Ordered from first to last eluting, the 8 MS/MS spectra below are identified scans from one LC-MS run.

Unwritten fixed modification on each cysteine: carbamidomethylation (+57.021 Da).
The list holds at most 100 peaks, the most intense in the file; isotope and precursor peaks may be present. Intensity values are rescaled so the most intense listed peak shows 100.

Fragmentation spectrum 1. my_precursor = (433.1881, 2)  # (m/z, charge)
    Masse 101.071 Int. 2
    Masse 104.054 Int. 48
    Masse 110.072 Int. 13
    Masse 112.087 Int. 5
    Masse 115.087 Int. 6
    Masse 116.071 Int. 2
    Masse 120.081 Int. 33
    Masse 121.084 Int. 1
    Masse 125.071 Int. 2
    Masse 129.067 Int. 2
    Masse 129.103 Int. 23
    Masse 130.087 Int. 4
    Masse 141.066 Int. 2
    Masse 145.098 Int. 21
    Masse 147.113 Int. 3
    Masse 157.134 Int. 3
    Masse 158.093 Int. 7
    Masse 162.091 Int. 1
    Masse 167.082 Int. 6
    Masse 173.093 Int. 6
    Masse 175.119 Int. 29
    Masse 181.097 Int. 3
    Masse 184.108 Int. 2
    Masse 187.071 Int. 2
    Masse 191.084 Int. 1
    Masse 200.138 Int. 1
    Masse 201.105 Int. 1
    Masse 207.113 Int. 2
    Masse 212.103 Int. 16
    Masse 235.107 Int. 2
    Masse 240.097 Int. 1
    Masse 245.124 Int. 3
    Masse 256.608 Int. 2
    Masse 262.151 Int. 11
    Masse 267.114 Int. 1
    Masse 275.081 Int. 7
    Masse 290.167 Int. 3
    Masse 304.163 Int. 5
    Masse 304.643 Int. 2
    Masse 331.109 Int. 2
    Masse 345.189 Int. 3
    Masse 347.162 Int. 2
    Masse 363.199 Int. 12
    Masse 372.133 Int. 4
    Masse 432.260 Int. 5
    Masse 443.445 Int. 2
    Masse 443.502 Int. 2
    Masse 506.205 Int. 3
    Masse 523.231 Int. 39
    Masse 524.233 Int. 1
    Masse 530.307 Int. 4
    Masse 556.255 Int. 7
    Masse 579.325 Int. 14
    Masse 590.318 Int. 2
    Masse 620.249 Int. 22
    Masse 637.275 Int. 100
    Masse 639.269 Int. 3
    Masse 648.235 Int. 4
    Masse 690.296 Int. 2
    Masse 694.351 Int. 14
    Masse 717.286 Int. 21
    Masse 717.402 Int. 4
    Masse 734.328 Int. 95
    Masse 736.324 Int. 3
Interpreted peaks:
m/z 175.119: y1
m/z 262.151: y2
m/z 363.199: y3
m/z 523.231: y4
m/z 637.275: y5
m/z 734.328: y6
m/z 158.093: y1-NH3
m/z 245.124: y2-NH3
m/z 345.189: y3-H2O
m/z 506.205: y4-NH3
m/z 620.249: y5-NH3
m/z 201.105: a2
m/z 184.108: PN-CO internal
m/z 212.103: PN internal
m/z 275.081: NC internal
m/z 372.133: PNC internal
m/z 104.054: imm M
m/z 112.087: imm R-NH3
m/z 524.233: y4 M+1
Leading candidate: MPNCTSR
Confidence: 0.99

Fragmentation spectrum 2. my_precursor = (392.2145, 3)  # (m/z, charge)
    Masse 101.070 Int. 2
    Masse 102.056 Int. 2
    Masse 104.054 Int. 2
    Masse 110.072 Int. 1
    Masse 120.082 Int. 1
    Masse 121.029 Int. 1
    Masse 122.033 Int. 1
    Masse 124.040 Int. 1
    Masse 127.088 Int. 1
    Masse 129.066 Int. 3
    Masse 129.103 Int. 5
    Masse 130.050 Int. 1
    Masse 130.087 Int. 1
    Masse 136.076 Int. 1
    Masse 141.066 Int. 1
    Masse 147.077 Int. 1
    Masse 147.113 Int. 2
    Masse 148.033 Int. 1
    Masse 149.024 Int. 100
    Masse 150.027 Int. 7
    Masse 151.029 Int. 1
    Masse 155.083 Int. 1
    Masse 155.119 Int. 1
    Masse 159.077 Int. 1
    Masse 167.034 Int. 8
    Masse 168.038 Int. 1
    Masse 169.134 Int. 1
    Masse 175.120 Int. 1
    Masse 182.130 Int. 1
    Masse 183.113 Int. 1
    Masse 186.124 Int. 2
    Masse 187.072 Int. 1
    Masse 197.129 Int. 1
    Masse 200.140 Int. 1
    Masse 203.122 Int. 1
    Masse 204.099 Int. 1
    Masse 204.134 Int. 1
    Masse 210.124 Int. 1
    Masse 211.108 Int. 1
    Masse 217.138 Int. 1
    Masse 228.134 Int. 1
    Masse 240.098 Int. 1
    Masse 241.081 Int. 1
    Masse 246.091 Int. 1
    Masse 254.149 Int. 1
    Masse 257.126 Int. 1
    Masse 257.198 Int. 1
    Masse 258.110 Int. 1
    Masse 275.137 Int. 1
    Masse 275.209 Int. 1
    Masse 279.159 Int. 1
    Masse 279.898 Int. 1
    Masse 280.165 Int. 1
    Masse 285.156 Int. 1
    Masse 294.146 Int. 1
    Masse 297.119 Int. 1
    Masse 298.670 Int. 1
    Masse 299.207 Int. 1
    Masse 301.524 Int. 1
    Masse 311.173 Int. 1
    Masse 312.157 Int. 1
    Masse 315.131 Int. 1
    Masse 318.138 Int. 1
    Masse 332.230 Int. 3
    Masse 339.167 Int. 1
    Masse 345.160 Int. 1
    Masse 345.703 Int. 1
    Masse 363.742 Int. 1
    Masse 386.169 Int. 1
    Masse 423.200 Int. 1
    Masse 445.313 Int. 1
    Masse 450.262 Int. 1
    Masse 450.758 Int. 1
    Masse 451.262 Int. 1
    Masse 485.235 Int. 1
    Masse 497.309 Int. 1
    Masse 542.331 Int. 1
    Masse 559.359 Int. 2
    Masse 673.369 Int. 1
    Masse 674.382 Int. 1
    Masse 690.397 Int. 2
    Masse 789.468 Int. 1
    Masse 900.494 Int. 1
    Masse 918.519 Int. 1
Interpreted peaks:
m/z 147.113: y1
m/z 275.209: y2
m/z 332.230: y3
m/z 445.313: y4
m/z 559.359: y5
m/z 690.397: y6
m/z 345.703: y6++
m/z 789.468: y7
m/z 129.066: b2
m/z 258.110: b3
m/z 386.169: b4
m/z 485.235: b5
m/z 129.103: y1-H2O
m/z 130.087: y1-NH3
m/z 257.198: y2-H2O
m/z 542.331: y5-NH3
m/z 673.369: y6-NH3
m/z 900.494: y8-NH3
m/z 450.758: y8-NH3++
m/z 240.098: b3-H2O
m/z 101.070: a2
m/z 102.056: imm E
m/z 104.054: imm M
m/z 451.262: y8-NH3++ M+1
Leading candidate: AGEQVMNIGKK
Confidence: 0.90

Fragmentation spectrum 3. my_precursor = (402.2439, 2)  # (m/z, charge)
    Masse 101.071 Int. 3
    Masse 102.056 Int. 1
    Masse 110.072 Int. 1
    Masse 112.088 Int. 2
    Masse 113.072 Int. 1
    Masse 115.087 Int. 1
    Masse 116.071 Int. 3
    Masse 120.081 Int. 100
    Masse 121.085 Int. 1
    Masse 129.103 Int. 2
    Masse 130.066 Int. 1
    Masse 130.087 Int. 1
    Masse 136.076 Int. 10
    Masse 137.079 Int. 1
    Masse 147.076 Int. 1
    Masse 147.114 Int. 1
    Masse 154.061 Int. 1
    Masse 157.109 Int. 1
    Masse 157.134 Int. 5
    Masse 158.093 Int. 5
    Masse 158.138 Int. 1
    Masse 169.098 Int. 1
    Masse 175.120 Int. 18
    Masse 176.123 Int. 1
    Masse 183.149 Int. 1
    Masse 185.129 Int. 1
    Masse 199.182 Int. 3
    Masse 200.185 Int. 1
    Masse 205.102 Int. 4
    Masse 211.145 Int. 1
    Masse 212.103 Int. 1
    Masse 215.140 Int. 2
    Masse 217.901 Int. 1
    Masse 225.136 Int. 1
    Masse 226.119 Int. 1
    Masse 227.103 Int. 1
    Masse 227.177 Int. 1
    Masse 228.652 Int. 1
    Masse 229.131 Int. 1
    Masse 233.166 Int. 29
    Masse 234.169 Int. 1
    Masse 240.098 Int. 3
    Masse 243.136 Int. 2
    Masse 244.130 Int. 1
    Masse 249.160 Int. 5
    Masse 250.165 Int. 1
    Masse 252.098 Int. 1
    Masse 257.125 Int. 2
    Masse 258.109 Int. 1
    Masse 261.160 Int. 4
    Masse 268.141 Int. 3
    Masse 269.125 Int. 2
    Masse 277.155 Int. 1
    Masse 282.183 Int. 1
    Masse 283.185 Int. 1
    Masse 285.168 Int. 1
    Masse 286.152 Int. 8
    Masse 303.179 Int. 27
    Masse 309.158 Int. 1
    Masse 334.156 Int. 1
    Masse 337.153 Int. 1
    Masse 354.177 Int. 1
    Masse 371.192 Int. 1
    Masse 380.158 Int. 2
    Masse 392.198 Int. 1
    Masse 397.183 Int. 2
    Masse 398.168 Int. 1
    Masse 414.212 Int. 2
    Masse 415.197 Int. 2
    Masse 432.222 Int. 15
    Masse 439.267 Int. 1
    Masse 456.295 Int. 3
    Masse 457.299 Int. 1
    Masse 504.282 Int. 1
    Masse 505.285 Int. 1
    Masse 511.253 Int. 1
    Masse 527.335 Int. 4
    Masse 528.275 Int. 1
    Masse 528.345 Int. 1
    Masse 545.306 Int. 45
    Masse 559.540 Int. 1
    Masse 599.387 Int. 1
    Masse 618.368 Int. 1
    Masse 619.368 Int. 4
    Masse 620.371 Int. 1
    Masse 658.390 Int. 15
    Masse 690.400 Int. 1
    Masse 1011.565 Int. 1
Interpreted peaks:
m/z 175.120: y1
m/z 456.295: y4
m/z 228.652: y4++
m/z 527.335: y5
m/z 690.400: y6
m/z 277.155: b2
m/z 157.109: y1-H2O
m/z 158.093: y1-NH3
m/z 229.131: y2-NH3
m/z 439.267: y4-NH3
m/z 249.160: a2
m/z 112.088: imm R-NH3
m/z 136.076: imm Y
m/z 137.079: imm Y M+1
m/z 176.123: y1 M+1
m/z 250.165: a2 M+1
m/z 457.299: y4 M+1
Leading candidate: LYAPLAR
Confidence: 0.90

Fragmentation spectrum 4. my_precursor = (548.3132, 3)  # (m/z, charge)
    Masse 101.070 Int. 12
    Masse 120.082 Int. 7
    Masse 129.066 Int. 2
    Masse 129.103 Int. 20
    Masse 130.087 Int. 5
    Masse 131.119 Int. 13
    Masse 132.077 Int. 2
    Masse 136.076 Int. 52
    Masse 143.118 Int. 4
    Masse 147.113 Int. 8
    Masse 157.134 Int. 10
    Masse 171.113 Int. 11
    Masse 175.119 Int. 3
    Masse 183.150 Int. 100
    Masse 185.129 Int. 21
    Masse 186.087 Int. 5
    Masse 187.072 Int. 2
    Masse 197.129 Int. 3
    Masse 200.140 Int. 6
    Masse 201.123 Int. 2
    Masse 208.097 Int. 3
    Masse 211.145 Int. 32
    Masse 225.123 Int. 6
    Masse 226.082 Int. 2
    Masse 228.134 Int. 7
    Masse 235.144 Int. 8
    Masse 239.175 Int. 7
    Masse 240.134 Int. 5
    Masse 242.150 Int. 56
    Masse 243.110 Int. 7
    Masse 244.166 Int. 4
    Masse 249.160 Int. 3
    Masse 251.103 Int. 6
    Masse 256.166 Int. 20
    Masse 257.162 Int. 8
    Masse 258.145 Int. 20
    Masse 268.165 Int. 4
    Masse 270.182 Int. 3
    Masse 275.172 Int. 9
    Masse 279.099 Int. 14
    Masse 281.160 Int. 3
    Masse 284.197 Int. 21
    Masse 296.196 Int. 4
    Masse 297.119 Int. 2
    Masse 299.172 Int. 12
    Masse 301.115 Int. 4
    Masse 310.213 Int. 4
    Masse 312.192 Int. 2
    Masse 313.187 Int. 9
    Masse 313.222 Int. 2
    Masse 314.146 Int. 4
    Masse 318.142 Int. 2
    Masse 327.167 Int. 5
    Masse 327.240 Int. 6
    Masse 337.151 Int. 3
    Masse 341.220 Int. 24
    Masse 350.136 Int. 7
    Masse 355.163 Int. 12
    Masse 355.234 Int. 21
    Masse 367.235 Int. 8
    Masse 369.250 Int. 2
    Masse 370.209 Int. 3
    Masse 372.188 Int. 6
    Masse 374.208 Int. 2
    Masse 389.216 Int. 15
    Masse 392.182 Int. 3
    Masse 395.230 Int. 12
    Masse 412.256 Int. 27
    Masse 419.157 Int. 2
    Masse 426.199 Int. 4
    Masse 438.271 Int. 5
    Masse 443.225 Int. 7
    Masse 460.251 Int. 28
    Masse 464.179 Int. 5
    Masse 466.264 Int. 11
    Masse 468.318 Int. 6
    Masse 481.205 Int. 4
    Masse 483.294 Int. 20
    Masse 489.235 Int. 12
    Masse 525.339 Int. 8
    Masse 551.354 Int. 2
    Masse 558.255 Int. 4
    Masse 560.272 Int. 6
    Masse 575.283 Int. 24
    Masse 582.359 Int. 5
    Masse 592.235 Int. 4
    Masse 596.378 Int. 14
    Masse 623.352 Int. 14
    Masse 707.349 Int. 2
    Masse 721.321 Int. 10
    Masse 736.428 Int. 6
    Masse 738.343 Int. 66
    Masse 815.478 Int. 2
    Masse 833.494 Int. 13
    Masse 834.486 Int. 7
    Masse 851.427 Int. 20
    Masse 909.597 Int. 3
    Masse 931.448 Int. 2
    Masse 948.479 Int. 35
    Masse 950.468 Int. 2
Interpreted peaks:
m/z 147.113: y1
m/z 275.172: y2
m/z 389.216: y3
m/z 460.251: y4
m/z 575.283: y5
m/z 738.343: y6
m/z 851.427: y7
m/z 948.479: y8
m/z 242.150: b2
m/z 341.220: b3
m/z 412.256: b4
m/z 525.339: b5
m/z 596.378: b6
m/z 129.103: y1-H2O
m/z 130.087: y1-NH3
m/z 257.162: y2-H2O
m/z 258.145: y2-NH3
m/z 372.188: y3-NH3
m/z 443.225: y4-NH3
m/z 558.255: y5-NH3
m/z 721.321: y6-NH3
m/z 931.448: y8-NH3
m/z 225.123: b2-NH3
m/z 395.230: b4-NH3
m/z 313.222: a3
m/z 143.118: VA-CO internal
m/z 157.134: AI-CO internal
m/z 171.113: VA internal
m/z 183.150: PI-CO internal
m/z 185.129: AI internal
m/z 186.087: AN internal
m/z 187.072: DA internal
m/z 197.129: VP internal
m/z 200.140: QV-CO internal
m/z 211.145: PI internal
m/z 228.134: QV internal
m/z 243.110: NQ internal
m/z 251.103: YD-CO internal
m/z 256.166: AIA internal
m/z 268.165: AVP internal
m/z 279.099: YD internal
m/z 284.197: VAI internal
m/z 299.172: QVA internal
m/z 301.115: DAN internal
m/z 310.213: VPI internal
m/z 314.146: ANQ internal
m/z 350.136: YDA internal
m/z 355.234: VAIA internal
m/z 374.208: PIY internal
m/z 392.182: IYD internal
m/z 464.179: YDAN internal
m/z 489.235: PIYD internal
m/z 560.272: PIYDA internal
m/z 101.070: imm Q
m/z 136.076: imm Y
Leading candidate: LQVAIAVPIYDANQK
Confidence: 0.99

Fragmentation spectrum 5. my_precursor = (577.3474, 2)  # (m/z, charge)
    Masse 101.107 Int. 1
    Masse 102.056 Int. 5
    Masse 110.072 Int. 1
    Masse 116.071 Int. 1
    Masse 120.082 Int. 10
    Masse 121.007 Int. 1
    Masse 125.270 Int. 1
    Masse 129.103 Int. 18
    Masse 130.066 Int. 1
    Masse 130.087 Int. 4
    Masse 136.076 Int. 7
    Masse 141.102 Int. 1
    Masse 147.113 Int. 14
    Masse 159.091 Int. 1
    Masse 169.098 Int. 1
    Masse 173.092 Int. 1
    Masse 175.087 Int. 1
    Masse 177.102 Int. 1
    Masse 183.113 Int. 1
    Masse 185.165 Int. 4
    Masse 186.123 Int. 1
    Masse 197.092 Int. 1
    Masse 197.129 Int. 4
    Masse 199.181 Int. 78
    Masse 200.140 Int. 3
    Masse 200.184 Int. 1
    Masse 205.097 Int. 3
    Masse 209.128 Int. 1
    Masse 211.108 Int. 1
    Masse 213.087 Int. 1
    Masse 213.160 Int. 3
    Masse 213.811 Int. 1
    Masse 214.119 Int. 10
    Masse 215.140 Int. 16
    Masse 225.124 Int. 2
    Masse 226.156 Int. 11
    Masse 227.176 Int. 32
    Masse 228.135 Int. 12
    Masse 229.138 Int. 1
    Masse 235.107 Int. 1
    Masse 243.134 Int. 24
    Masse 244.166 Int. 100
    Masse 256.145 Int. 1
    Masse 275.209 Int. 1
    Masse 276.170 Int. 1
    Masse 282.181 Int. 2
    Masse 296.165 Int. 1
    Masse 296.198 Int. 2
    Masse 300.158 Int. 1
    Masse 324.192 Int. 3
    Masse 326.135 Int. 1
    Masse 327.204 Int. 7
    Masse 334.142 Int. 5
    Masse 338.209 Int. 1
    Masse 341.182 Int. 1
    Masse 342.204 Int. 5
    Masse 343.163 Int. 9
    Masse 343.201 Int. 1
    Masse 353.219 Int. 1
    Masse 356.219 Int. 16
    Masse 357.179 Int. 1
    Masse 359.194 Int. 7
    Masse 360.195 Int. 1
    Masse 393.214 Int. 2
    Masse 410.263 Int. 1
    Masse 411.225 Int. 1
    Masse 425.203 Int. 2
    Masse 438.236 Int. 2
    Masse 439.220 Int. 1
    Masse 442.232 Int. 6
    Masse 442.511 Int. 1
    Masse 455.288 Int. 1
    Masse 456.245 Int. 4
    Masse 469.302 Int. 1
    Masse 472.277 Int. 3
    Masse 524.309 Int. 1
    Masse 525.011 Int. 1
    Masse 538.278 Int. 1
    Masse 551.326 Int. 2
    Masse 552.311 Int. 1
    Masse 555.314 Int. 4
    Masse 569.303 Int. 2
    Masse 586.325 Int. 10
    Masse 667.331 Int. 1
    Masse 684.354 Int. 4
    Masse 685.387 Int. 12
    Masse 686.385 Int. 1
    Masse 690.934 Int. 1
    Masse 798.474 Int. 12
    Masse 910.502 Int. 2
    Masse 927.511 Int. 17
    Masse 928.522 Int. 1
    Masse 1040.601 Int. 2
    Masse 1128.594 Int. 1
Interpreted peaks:
m/z 147.113: y1
m/z 244.166: y2
m/z 359.194: y3
m/z 472.277: y4
m/z 586.325: y5
m/z 685.387: y6
m/z 343.201: y6++
m/z 798.474: y7
m/z 927.511: y8
m/z 1040.601: y9
m/z 227.176: b2
m/z 356.219: b3
m/z 469.302: b4
m/z 129.103: y1-H2O
m/z 130.087: y1-NH3
m/z 226.156: y2-H2O
m/z 341.182: y3-H2O
m/z 338.209: b3-H2O
m/z 199.181: a2
m/z 185.165: LV-CO internal
m/z 186.123: VN-CO internal
m/z 200.140: NL-CO internal
m/z 213.087: DP internal
m/z 213.160: LV internal
m/z 214.119: VN internal
m/z 215.140: LE-CO internal
m/z 225.124: LE-H2O internal
m/z 228.135: NL internal
m/z 243.134: LE internal
m/z 324.192: ELV-H2O internal
m/z 327.204: LVN internal
m/z 342.204: ELV internal
m/z 343.163: NLD internal
m/z 442.232: VNLD internal
m/z 455.288: LELV internal
m/z 456.245: ELVN internal
m/z 101.107: imm K
m/z 102.056: imm E
m/z 200.184: a2 M+1
m/z 229.138: NL internal M+1
m/z 360.195: y3 M+1
m/z 686.385: y6 M+1
m/z 928.522: y8 M+1
Leading candidate: LLELVNLDPK
Confidence: 0.99

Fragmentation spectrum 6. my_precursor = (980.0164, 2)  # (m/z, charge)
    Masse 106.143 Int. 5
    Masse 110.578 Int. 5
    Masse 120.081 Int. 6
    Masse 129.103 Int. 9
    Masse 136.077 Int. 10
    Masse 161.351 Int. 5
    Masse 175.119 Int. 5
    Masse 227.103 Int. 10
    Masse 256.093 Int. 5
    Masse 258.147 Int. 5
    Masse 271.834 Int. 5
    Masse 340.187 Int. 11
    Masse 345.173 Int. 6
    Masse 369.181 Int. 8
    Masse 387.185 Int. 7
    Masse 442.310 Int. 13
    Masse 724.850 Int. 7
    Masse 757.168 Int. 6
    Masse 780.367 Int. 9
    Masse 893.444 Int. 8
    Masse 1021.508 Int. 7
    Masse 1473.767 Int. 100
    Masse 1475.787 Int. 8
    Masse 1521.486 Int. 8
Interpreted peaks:
m/z 175.119: y1
m/z 780.367: y7
m/z 893.444: y8
m/z 1021.508: y9
m/z 1473.767: y13
m/z 387.185: b4
m/z 369.181: b4-H2O
m/z 227.103: PE internal
m/z 258.147: TGV internal
m/z 340.187: PEL internal
m/z 120.081: imm F
Leading candidate: LDTGVPELIQLGSEQGFR
Confidence: 0.90

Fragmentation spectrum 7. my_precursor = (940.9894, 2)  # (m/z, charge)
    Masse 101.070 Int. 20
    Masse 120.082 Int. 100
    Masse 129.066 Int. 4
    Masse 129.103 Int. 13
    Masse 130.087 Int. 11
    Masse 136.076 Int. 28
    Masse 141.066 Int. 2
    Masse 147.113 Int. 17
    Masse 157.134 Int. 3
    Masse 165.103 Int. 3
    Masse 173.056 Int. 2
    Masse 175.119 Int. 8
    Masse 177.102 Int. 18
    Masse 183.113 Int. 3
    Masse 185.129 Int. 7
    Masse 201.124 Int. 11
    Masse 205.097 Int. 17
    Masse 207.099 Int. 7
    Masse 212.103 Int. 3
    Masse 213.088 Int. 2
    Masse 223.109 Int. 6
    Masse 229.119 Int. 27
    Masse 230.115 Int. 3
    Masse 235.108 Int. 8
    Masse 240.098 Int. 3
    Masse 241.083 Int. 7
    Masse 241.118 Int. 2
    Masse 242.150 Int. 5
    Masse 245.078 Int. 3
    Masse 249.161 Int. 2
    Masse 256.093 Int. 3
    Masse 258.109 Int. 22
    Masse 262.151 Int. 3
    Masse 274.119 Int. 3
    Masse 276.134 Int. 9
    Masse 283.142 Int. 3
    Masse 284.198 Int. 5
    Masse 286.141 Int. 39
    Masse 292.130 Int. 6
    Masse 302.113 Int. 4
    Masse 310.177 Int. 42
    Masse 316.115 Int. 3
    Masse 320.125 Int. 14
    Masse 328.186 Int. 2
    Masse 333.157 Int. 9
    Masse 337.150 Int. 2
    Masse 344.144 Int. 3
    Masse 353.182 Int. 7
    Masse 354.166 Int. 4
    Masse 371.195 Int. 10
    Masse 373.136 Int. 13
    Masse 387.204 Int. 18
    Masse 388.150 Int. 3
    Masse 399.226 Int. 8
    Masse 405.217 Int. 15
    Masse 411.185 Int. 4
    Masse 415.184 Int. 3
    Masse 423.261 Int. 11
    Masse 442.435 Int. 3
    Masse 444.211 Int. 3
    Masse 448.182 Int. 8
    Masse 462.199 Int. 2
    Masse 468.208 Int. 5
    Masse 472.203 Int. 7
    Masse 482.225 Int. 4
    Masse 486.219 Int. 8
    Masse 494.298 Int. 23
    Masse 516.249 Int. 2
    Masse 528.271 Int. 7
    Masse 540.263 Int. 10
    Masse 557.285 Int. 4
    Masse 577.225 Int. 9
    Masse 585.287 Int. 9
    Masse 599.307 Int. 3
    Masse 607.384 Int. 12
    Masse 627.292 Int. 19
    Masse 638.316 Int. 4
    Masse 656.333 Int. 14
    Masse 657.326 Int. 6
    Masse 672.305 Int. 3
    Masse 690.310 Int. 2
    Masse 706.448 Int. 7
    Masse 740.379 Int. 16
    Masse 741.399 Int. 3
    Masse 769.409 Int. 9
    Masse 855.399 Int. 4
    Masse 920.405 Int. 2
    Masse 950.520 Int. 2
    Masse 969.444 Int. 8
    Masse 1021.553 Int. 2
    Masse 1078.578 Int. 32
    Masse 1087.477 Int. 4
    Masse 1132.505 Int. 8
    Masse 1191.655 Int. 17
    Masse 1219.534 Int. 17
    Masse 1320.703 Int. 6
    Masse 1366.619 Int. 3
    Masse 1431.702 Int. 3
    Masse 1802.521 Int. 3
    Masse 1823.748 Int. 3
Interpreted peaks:
m/z 147.113: y1
m/z 310.177: y2
m/z 423.261: y3
m/z 494.298: y4
m/z 607.384: y5
m/z 706.448: y6
m/z 950.520: y8
m/z 1021.553: y9
m/z 1078.578: y10
m/z 1191.655: y11
m/z 1320.703: y12
m/z 229.119: b2
m/z 286.141: b3
m/z 690.310: b6
m/z 129.103: y1-H2O
m/z 130.087: y1-NH3
m/z 672.305: b6-H2O
m/z 201.124: a2
m/z 129.066: GA internal
m/z 157.134: LA-CO internal
m/z 173.056: DG internal
m/z 177.102: GF-CO internal
m/z 185.129: LA internal
m/z 205.097: GF internal
m/z 230.115: QE-CO internal
m/z 240.098: QE-H2O internal
m/z 242.150: LGA internal
m/z 245.078: ED internal
m/z 258.109: QE internal
m/z 276.134: FQ internal
m/z 284.198: VLA internal
m/z 316.115: AED internal
m/z 320.125: DGF internal
m/z 328.186: DVL internal
m/z 333.157: GFQ internal
m/z 344.144: EDV internal
m/z 353.182: QEL-H2O internal
m/z 371.195: QEL internal
m/z 373.136: GAED internal
m/z 399.226: DVLA internal
m/z 415.184: AEDV internal
m/z 448.182: DGFQ internal
m/z 462.199: GFQE internal
m/z 101.070: imm Q
m/z 120.082: imm F
m/z 136.076: imm Y
Leading candidate: IDGFQELGAEDVLAIYK
Confidence: 0.99

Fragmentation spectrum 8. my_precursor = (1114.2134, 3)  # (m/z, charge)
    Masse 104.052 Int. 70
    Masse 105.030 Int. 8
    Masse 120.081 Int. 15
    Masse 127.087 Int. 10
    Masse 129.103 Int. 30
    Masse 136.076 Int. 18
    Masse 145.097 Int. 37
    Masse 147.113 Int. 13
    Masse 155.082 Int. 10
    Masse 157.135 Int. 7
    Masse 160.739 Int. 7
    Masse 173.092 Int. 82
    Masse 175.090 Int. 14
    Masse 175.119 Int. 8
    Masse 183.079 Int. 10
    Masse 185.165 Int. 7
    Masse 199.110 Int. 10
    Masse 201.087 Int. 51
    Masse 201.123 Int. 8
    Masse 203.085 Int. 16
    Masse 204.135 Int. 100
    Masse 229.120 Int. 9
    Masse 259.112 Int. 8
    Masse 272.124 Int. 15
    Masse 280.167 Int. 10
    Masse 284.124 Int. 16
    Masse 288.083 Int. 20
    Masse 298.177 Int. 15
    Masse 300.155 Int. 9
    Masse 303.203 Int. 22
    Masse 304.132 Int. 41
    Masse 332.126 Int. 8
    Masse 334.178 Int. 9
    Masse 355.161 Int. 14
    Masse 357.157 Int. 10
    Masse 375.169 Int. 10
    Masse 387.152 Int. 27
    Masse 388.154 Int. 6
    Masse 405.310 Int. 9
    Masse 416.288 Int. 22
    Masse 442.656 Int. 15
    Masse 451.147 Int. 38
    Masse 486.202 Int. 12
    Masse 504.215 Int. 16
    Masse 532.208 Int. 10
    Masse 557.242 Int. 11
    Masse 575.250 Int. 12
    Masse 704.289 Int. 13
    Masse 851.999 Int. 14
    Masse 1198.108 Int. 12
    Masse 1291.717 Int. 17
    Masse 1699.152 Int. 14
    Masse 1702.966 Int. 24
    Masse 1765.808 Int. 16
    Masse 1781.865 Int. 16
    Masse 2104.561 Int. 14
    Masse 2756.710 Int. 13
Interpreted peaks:
m/z 147.113: y1
m/z 204.135: y2
m/z 303.203: y3
m/z 416.288: y4
m/z 1291.717: y12
m/z 173.092: b2
m/z 304.132: b3
m/z 375.169: b4
m/z 504.215: b5
m/z 575.250: b6
m/z 704.289: b7
m/z 129.103: y1-H2O
m/z 155.082: b2-H2O
m/z 357.157: b4-H2O
m/z 486.202: b5-H2O
m/z 557.242: b6-H2O
m/z 145.097: a2
m/z 175.090: AM-CO internal
m/z 199.110: PT internal
m/z 201.087: AE internal
m/z 201.123: TV internal
m/z 203.085: AM internal
m/z 229.120: EV internal
m/z 272.124: AEA internal
m/z 280.167: PTV-H2O internal
m/z 288.083: GDD internal
m/z 298.177: PTV internal
m/z 300.155: AEV internal
m/z 332.126: MAE internal
m/z 387.152: VGDD internal
m/z 451.147: YGDD internal
m/z 104.052: imm M
m/z 120.081: imm F
m/z 136.076: imm Y
m/z 388.154: VGDD internal M+1
Leading candidate: TAMAEAEVGDDVYGDDPTVIKLETFAADLVGK
Confidence: 0.90

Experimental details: Experimental condition: material: cell pellet. Cleavage enzyme: trypsin. Instrument of acquisition: Q Exactive.